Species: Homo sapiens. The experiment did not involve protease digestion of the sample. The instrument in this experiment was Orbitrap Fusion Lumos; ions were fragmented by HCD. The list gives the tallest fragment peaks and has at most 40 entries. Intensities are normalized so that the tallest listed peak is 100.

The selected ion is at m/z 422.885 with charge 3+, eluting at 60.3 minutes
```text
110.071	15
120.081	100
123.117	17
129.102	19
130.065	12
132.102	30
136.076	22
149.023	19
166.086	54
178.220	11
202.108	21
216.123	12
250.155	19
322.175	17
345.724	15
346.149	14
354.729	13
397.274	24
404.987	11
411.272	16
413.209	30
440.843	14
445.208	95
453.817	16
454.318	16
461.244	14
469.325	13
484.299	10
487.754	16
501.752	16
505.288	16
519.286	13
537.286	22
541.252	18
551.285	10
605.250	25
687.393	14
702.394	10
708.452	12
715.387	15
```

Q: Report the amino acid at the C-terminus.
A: F (phenylalanine).

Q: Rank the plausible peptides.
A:
1. RWM(+15.99)DQRLVF	high, 98%

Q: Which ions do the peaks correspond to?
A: 166.086 is y1 +F, 605.250 is b4, 445.208 is b6(2+) +QR, 501.752 is b7(2+) +L, 551.285 is b8(2+) +V, 541.252 is b4-64, 120.081 is immonium F

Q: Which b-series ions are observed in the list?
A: b4, b6, b7 and b8.

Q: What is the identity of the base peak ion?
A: The ion at m/z 120.081 is immonium F, corresponding to the immonium ion of phenylalanine.

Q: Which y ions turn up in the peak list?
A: y1.

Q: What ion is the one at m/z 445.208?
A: m/z 445.208 is b6(2+): the first 6 residues (RWMDQR), charge 2+.